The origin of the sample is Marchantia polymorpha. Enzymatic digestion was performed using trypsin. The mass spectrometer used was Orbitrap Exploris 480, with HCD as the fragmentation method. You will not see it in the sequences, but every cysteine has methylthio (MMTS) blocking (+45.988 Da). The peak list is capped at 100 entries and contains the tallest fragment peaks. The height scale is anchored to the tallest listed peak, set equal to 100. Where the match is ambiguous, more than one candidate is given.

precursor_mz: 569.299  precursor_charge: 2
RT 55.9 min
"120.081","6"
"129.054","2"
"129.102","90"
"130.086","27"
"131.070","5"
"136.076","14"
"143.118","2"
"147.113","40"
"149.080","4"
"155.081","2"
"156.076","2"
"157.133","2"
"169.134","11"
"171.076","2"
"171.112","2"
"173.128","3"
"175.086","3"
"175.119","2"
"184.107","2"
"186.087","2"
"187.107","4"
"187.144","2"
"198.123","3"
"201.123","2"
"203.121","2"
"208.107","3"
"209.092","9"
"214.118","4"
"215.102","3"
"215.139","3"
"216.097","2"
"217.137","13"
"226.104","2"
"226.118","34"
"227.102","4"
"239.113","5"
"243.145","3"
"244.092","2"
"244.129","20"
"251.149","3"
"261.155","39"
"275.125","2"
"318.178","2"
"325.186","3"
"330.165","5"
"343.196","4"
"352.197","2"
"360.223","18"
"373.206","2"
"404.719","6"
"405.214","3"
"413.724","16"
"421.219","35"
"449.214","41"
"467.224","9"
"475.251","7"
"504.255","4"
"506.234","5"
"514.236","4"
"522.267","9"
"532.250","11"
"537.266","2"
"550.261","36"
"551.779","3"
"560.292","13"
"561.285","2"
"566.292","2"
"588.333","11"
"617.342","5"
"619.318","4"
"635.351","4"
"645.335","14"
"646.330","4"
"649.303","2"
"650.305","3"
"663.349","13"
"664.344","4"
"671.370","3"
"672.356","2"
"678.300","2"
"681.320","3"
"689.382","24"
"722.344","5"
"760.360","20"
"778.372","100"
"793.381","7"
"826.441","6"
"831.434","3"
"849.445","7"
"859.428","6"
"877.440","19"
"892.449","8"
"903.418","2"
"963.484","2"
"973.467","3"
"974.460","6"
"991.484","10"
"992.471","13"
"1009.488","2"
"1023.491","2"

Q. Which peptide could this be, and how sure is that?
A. (pyro)-QSLHTLDVNK - 0.99

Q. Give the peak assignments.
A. 129.102 y1-H2O, 130.086 y1-NH3, 147.113 y1, 171.076 a2, 173.128 internal-SL-CO, 187.107 internal-DV-CO, 187.144 internal-TL-CO, 201.123 internal-SL, 214.118 internal-VN, 215.102 internal-DV, 215.139 internal-TL, 239.113 internal-HT, 243.145 y2-H2O, 244.129 y2-NH3, 251.149 internal-LH, 261.155 y2, 330.165 internal-TLD, 343.196 y3-NH3, 352.197 internal-LHT, 360.223 y3, 404.719 y7-H2O²⁺, 405.214 y7-NH3²⁺, 413.724 y7²⁺, 421.219 a4, 449.214 b4, 467.224 internal-HTLD, 475.251 y4, 522.267 a5, 532.250 b5-H2O, 550.261 b5, 560.292 p-H2O²⁺, 588.333 y5, 635.351 a6, 645.335 b6-H2O, 663.349 b6, 671.370 y6-H2O, 672.356 y6-NH3, 689.382 y6, 760.360 b7-H2O, 778.372 b7, 826.441 y7, 849.445 a8, 859.428 b8-H2O, 877.440 b8, 963.484 a9, 973.467 b9-H2O, 974.460 b9-NH3, 991.484 b9